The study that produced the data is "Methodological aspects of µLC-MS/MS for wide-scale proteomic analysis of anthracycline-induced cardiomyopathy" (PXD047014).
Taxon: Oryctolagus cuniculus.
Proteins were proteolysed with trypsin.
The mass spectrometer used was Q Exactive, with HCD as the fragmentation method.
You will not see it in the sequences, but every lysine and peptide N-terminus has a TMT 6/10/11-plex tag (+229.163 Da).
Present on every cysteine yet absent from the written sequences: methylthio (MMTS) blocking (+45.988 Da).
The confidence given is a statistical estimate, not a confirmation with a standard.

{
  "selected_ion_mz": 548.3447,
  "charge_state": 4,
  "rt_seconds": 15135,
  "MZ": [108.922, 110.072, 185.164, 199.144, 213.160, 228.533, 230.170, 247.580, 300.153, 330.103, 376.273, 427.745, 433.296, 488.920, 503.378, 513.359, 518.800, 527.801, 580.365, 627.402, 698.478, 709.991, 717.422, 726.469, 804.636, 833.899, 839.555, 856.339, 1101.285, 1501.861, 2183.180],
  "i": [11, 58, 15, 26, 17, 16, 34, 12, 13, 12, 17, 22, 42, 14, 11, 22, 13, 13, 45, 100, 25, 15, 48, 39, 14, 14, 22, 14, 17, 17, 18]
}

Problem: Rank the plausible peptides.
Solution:
* LLGNVLVVVLSHHFGK: almost certain, 99%

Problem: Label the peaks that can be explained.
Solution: 110.072 is immonium H; 185.164 is int. VL-CO; 199.144 is int. VV; 213.160 is int. VL; 230.170 is cleaved tag; 376.273 is y1; 427.745 is y5^2; 433.296 is y2; 513.359 is b3; 518.800 is y7-H2O^2; 527.801 is y7^2; 580.365 is y3; 627.402 is b4; 698.478 is a5; 717.422 is y4; 726.469 is b5; 839.555 is b6

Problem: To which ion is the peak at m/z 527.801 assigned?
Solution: That's y7^2 at m/z 527.801, in other words the last 7 residues (LSHHFGK), charge 2+.

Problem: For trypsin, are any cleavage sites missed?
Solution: No site was missed.

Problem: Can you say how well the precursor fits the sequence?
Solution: The mass error is +1.9 ppm, as the calculated m/z is 548.3436.

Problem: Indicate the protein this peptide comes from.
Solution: Globin domain-containing protein (A0A5F9DPQ3), residues 207 to 222 (other genes whose proteins hold it: 5).